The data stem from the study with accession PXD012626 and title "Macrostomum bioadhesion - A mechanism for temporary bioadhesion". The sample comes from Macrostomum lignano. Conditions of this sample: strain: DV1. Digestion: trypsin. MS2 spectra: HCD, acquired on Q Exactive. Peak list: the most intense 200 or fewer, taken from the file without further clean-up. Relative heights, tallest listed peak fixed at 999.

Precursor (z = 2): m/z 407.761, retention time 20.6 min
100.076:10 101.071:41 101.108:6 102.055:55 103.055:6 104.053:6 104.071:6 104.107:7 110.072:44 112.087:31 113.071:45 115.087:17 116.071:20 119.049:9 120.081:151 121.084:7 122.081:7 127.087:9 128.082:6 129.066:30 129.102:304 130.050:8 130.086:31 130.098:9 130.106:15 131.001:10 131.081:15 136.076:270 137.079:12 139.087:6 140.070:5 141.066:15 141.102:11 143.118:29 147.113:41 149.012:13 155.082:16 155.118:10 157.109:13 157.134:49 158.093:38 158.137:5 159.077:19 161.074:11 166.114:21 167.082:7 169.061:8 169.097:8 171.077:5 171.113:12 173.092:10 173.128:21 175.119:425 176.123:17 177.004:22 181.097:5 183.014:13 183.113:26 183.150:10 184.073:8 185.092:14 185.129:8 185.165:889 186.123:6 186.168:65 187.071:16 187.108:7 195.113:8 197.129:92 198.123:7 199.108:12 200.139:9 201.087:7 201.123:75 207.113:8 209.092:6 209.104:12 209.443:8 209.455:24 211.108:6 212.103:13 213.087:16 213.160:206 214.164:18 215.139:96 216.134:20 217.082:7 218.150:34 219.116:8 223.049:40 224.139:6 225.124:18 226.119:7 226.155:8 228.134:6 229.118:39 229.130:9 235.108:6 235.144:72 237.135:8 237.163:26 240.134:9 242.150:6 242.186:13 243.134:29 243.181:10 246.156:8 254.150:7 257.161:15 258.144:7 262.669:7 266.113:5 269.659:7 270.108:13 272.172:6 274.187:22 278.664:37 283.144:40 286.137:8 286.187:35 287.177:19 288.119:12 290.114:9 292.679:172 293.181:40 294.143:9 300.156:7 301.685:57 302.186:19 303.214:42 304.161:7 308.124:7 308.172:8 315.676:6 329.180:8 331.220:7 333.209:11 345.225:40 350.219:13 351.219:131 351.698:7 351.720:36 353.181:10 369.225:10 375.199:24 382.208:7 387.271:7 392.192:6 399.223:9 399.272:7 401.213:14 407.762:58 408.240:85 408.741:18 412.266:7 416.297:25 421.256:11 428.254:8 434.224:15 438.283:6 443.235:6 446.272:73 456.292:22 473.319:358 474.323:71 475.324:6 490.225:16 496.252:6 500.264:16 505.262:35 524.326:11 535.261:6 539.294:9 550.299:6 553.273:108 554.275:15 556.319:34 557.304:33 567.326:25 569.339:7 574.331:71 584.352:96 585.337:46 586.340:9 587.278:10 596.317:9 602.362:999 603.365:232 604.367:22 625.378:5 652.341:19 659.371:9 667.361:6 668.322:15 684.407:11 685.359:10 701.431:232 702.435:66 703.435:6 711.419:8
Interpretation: LVEGLKR, probability 99%
Modifications: none; Molecular formula: C36H67N11O10; Theoretical neutral mass: 813.5072 Da; Matched intensity: 60%; Order taken from the database: none
Fragment annotation: 101.108 imm. K | 102.055 imm. E | 112.087 imm. R-NH3 | 143.118 int. GL-CO | 157.109 y1-H2O | 158.093 y1-NH3 | 159.077 int. EG-CO | 169.061 int. EG-H2O | 171.113 int. GL | 175.119 y1 | 176.123 y1 isotope | 185.165 a2 | 186.168 a2 isotope | 187.071 int. EG | 201.123 int. VE-CO | 211.108 int. VE-H2O | 213.160 b2 | 214.164 b2 isotope | 229.118 int. VE | 237.163 y4++ | 242.186 int. LK | 286.187 y2-NH3 | 292.679 y5-H2O++ | 293.181 y5-H2O++ isotope | 300.156 int. EGL | 301.685 y5++ | 302.186 y5++ isotope | 303.214 y2 | 351.219 y6++ | 351.720 y6++ isotope | 399.223 b4 | 399.272 y3-NH3 | 407.762 parent++ | 416.297 y3 | 456.292 y4-NH3 | 473.319 y4 | 474.323 y4 isotope | 475.324 y4 2nd isotope | 584.352 y5-H2O | 585.337 y5-NH3 | 586.340 y5-NH3 isotope | 602.362 y5 | 603.365 y5 isotope | 604.367 y5 2nd isotope | 684.407 y6-NH3 | 701.431 y6 | 702.435 y6 isotope | 703.435 y6 2nd isotope